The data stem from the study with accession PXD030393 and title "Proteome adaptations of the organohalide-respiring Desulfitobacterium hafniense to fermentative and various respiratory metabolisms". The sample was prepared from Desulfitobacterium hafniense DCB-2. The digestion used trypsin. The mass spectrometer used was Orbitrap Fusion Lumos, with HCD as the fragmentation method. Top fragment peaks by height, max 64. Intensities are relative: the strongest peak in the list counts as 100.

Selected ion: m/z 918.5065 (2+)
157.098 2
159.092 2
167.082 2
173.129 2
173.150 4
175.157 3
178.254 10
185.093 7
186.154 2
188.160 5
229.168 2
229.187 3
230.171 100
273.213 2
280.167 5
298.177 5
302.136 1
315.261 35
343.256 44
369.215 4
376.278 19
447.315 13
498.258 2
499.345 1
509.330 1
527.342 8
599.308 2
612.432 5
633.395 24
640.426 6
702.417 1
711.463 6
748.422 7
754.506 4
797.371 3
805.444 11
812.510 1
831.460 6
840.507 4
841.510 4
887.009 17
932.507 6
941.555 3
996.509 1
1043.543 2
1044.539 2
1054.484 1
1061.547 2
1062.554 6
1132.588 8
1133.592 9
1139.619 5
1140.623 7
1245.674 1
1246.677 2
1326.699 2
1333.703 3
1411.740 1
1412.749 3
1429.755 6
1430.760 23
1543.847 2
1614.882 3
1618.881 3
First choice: (+229.16)-LPSIAETM(+15.99)DWAK(+229.16)
ID confidence: near certain, 99%
Modified residues: a TMT 6/10/11-plex tag on the N-terminus, oxidation on M8 and a TMT 6/10/11-plex tag on K12; Formula: C77[13C]8H136N16[15N]2O24S; Calculated mass: 1834.9905 Da; Precursor mass error: +4.3 ppm; Backbone bonds with an ion: 10 of 11; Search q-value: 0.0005; Protein's organism: Desulfitobacterium hafniense; Residues whose order the peaks leave open: P2-S3
Marked peaks:
157.098 2 ?
159.092 2 immonium W
167.082 2 ?
173.129 2 ?
173.150 4 ?
175.157 3 ?
178.254 10 ?
185.093 7 ?
186.154 2 ?
188.160 5 ?
229.168 2 ?
229.187 3 ?
230.171 100 tag ion
273.213 2 ?
280.167 5 internal PSI-H2O
298.177 5 internal PSI
302.136 1 internal AET
315.261 35 a1
343.256 44 b1
369.215 4 internal PSIA
376.278 19 y1
447.315 13 y2
498.258 2 internal PSIAE
499.345 1 a3
509.330 1 b3-H2O
527.342 8 b3
599.308 2 internal PSIAET
612.432 5 a4
633.395 24 y3
640.426 6 b4
702.417 1 ?
711.463 6 b5
748.422 7 y4
754.506 4 ?
797.371 3 ?
805.444 11 ?
812.510 1 a6
831.460 6 y5-CH4SO
840.507 4 b6
841.510 4 b6 M+1
887.009 17 ?
932.507 6 y6-CH4SO
941.555 3 b7
996.509 1 y6
1043.543 2 ?
1044.539 2 ?
1054.484 1 ?
1061.547 2 y7-CH4SO
1062.554 6 ?
1132.588 8 y8-CH4SO
1133.592 9 y8-CH4SO M+1
1139.619 5 b9-CH4SO
1140.623 7 b9-CH4SO M+1
1245.674 1 y9-CH4SO
1246.677 2 y9-CH4SO M+1
1326.699 2 ?
1333.703 3 ?
1411.740 1 ?
1412.749 3 ?
1429.755 6 y11-CH4SO
1430.760 23 ?
1543.847 2 ?
1614.882 3 ?
1618.881 3 ?